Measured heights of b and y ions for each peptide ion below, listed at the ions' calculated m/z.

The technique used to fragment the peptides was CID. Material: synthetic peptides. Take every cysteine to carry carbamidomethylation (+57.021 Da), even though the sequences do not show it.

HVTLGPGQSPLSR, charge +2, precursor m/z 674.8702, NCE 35
[237.135,2644] (b2)
[262.151,96] (y2)
[303.174,299] (b6++)
[331.685,33] (b7++)
[338.182,433] (b3)
[344.193,52] (y6++)
[375.235,89] (y3)
[421.230,252] (y8++)
[439.230,46] (b9++)
[449.741,111] (y9++)
[451.266,954] (b4)
[472.288,592] (y4)
[487.756,58] (b10++)
[506.283,233] (y10++)
[508.288,1813] (b5)
[544.298,222] (b11++)
[556.807,120] (y11++)
[559.320,1045] (y5)
[605.341,175] (b6)
[606.341,528] (y12++)
[662.362,98] (b7)
[687.378,200] (y6)
[744.400,282] (y7)
[790.421,654] (b8)
[841.453,4138] (y8)
[877.453,368] (b9)
[898.474,5219] (y9)
[974.505,55] (b10)
[1011.558,1937] (y10)
[1087.589,163] (b11)
[1112.606,9999] (y11)
[1174.621,330] (b12)
[1211.674,400] (y12)

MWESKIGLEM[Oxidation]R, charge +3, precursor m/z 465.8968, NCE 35
[175.119,78] (y1)
[226.102,18] (y3++)
[282.644,39] (y4++)
[311.155,51] (y5++)
[318.127,1758] (b2)
[322.154,156] (y2)
[331.652,33] (b5++)
[367.697,209] (y6++)
[388.194,136] (b6++)
[416.705,298] (b7++)
[431.744,246] (y7++)
[447.170,853] (b3)
[451.197,411] (y3)
[473.247,13] (b8++)
[475.260,706] (y8++)
[534.202,78] (b4)
[537.768,51] (b9++)
[539.782,9999] (y9++)
[564.281,107] (y4)
[611.286,67] (b10++)
[621.302,588] (y5)
[632.821,8847] (y10++)
[662.297,120] (b5)
[734.387,230] (y6)
[775.381,69] (b6)
[832.402,20] (b7)
[862.482,6] (y7)
[945.486,10] (b8)
[949.514,23] (y8)
[1074.529,1] (b9)
[1078.556,1] (y9)

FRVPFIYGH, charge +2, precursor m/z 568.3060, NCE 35
[213.098,2995] (y2)
[245.126,268] (y4++)
[304.177,1493] (b2)
[318.661,12] (y5++)
[324.187,21] (b5++)
[367.187,111] (y6++)
[376.162,4167] (y3)
[403.245,1544] (b3)
[416.721,100] (y7++)
[462.261,216] (b7++)
[489.246,1190] (y4)
[490.771,446] (b8++)
[494.772,420] (y8++)
[500.298,248] (b4)
[636.314,263] (y5)
[647.366,1291] (b5)
[733.367,2854] (y6)
[760.450,6967] (b6)
[832.435,1316] (y7)
[923.514,5961] (b7)
[980.535,9999] (b8)

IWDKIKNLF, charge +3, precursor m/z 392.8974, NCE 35
[166.086,1256] (y1)
[261.158,535] (y4++)
[272.150,455] (b4++)
[279.170,152] (y2)
[300.171,945] (b2)
[317.700,335] (y5++)
[328.692,149] (b5++)
[392.739,19] (b6++)
[415.198,166] (b3)
[439.261,3088] (y7++)
[449.761,470] (b7++)
[506.303,1725] (b8++)
[521.308,269] (y4)
[532.300,9999] (y8++)
[543.293,146] (b4)
[634.392,157] (y5)
[656.377,40] (b5)
[762.487,63] (y6)
[784.472,32] (b6)
[877.514,40] (y7)
[898.515,191] (b7)

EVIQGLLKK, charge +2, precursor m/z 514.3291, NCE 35
[147.113,1166] (y1)
[229.118,3464] (b2)
[251.192,407] (y4++)
[275.208,5112] (y2)
[342.202,1311] (b3)
[343.732,1484] (y6++)
[388.292,1938] (y3)
[400.274,6747] (y7++)
[441.276,2563] (b8++)
[449.808,5366] (y8++)
[470.261,4943] (b4)
[501.376,4021] (y4)
[527.282,425] (b5)
[558.397,9999] (y5)
[640.366,1390] (b6)
[686.456,6933] (y6)
[753.451,2566] (b7)
[799.540,7094] (y7)
[881.545,3396] (b8)
[898.608,2126] (y8)

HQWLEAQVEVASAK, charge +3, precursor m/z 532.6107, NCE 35
[188.613,16] (y4++)
[218.150,253] (y2)
[226.606,16] (b3++)
[238.147,6] (y5++)
[266.125,111] (b2)
[283.148,389] (b4++)
[302.669,175] (y6++)
[305.182,2539] (y3)
[347.669,1011] (b5++)
[352.203,2455] (y7++)
[376.219,1385] (y4)
[383.188,4250] (b6++)
[416.232,1476] (y8++)
[447.217,3942] (b7++)
[451.751,1714] (y9++)
[452.204,1027] (b3)
[475.287,2474] (y5)
[496.751,8451] (b8++)
[516.272,310] (y10++)
[561.272,2834] (b9++)
[565.288,1378] (b4)
[572.814,85] (y11++)
[604.330,9999] (y6)
[610.807,3310] (b10++)
[646.325,3774] (b11++)
[665.854,78] (y12++)
[694.331,5351] (b5)
[703.398,6362] (y7)
[725.360,191] (b13++)
[729.883,47] (y13++)
[765.368,1284] (b6)
[831.457,1345] (y8)
[893.426,3347] (b7)
[902.494,560] (y9)
[992.495,239] (b8)
[1031.537,79] (y10)
[1121.537,123] (b9)
[1144.621,5] (y11)
[1220.606,2] (b10)

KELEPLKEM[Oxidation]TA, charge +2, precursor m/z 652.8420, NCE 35
[191.103,93] (y2)
[258.145,1241] (b2)
[298.141,3] (y5++)
[299.166,5] (b5++)
[338.138,197] (y3)
[371.229,856] (b3)
[403.210,234] (y7++)
[467.181,311] (y4)
[484.277,288] (b8++)
[500.271,3855] (b4)
[524.273,44] (y9++)
[557.794,1108] (b9++)
[588.794,84] (y10++)
[595.276,1323] (y5)
[597.324,189] (b5)
[608.318,1402] (b10++)
[708.360,260] (y6)
[710.408,1328] (b6)
[805.412,9999] (y7)
[838.503,1826] (b7)
[934.455,1034] (y8)
[967.546,566] (b8)
[1047.539,2102] (y9)
[1114.581,190] (b9)
[1176.582,1647] (y10)
[1215.629,2] (b10)

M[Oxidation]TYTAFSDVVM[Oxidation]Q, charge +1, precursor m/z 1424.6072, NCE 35
[412.154,120] (b3)
[492.249,342] (y4)
[513.201,166] (b4)
[584.238,475] (b5)
[607.276,545] (y5)
[694.308,2263] (y6)
[731.307,891] (b6)
[818.339,676] (b7)
[841.376,2839] (y7)
[912.413,1931] (y8)
[933.366,2444] (b8)
[1013.461,1894] (y9)
[1032.434,5468] (b9)
[1131.503,6811] (b10)
[1176.524,1207] (y10)
[1277.572,182] (y11)
[1278.538,9999] (b11)

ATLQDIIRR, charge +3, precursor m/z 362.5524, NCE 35
[166.114,6] (y2++)
[173.092,848] (b2)
[175.119,58] (y1)
[279.198,836] (y4++)
[286.176,19] (b3)
[331.220,12] (y2)
[336.711,473] (y5++)
[400.741,1634] (y6++)
[414.235,33] (b4)
[444.304,15] (y3)
[456.269,44] (b8++)
[457.283,9999] (y7++)
[507.806,1363] (y8++)
[529.262,50] (b5)
[557.388,11] (y4)
[642.346,3] (b6)
[672.415,3] (y5)
[755.430,1] (b7)
[800.474,1] (y6)

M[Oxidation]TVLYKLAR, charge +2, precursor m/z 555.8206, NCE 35
[175.119,708] (y1)
[244.171,493] (y4++)
[246.156,1285] (y2)
[249.090,3188] (b2)
[325.703,143] (y5++)
[348.159,3254] (b3)
[359.240,2397] (y3)
[382.245,597] (y6++)
[431.779,2854] (y7++)
[433.246,750] (b7++)
[461.243,1344] (b4)
[468.765,402] (b8++)
[482.303,726] (y8++)
[487.335,3859] (y4)
[624.306,478] (b5)
[650.398,6503] (y5)
[752.401,216] (b6)
[763.482,9999] (y6)
[862.551,4123] (y7)
[865.485,940] (b7)
[936.522,736] (b8)
[963.599,889] (y8)

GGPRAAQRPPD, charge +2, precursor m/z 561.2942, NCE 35
[212.103,381] (b3)
[220.124,16] (b5++)
[231.098,3772] (y2)
[255.643,89] (b6++)
[319.672,189] (b7++)
[328.150,9999] (y3)
[342.177,55] (y6++)
[368.204,1520] (b4)
[397.723,8583] (b8++)
[439.241,432] (b5)
[446.249,278] (b9++)
[455.746,718] (y8++)
[484.251,1747] (y4)
[494.775,1587] (b10++)
[504.273,3506] (y9++)
[510.278,1074] (b6)
[532.783,601] (y10++)
[612.310,1110] (y5)
[638.337,2595] (b7)
[683.347,3300] (y6)
[754.384,4533] (y7)
[794.438,4025] (b8)
[891.491,7] (b9)
[910.485,57] (y8)
[988.544,3] (b10)
[1007.538,8] (y9)

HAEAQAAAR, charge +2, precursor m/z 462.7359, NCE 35
[175.119,2412] (y1)
[209.103,7699] (b2)
[246.156,942] (y2)
[258.648,614] (y5++)
[294.167,732] (y6++)
[317.193,2478] (y3)
[338.146,1184] (b3)
[340.162,971] (b7++)
[388.230,4008] (y4)
[409.183,4096] (b4)
[516.289,2368] (y5)
[537.242,2951] (b5)
[587.326,9989] (y6)
[608.279,3176] (b6)
[679.316,937] (b7)
[716.369,9999] (y7)
[750.353,813] (b8)
[787.406,7221] (y8)

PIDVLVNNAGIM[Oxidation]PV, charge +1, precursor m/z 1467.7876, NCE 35
[538.324,4072] (b5)
[603.317,3508] (y6)
[637.392,4389] (b6)
[717.360,2690] (y7)
[751.435,1338] (b7)
[831.403,8100] (y8)
[865.478,3457] (b8)
[930.471,2312] (y9)
[936.515,5834] (b9)
[993.536,803] (b10)
[1106.620,9999] (b11)
[1142.624,620] (y11)
[1253.656,6635] (b12)
[1370.735,2541] (y13)

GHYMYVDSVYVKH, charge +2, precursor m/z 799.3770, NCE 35
[284.172,1428] (y2)
[358.151,5771] (b3)
[383.240,958] (y3)
[424.219,257] (y7++)
[477.195,90] (b8++)
[489.191,2450] (b4)
[546.303,2732] (y4)
[555.285,712] (y9++)
[608.261,460] (b10++)
[645.372,1185] (y5)
[652.255,5859] (b5)
[702.337,3930] (y11++)
[721.842,470] (b12++)
[732.404,7294] (y6)
[751.323,6401] (b6)
[847.431,4440] (y7)
[866.350,5795] (b7)
[946.499,6083] (y8)
[953.382,1080] (b8)
[1052.451,4929] (b9)
[1109.563,7621] (y9)
[1215.514,3764] (b10)
[1240.603,7348] (y10)
[1314.582,9999] (b11)
[1403.666,7944] (y11)
[1442.677,4924] (b12)